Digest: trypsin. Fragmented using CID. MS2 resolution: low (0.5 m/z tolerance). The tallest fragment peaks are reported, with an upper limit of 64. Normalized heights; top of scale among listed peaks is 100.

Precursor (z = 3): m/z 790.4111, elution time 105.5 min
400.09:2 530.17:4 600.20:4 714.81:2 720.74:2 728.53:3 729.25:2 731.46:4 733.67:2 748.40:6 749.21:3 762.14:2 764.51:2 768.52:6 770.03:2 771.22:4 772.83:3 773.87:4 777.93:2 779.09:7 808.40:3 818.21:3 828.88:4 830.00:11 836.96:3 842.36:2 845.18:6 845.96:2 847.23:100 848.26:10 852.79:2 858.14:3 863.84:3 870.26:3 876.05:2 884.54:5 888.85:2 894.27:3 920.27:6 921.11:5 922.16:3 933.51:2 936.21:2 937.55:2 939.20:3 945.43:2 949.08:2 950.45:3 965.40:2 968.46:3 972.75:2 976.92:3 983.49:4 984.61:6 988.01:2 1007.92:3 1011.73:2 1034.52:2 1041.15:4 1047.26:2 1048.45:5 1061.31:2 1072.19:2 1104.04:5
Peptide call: NWLLFACHVTNEVAQLIQGGR
Confidence in the match: 65%
Could also be: none of these (35%)
Peaks accounted for:
530.17	y5+
771.22	y7+
830.00	b7-H2O+
842.36	y8+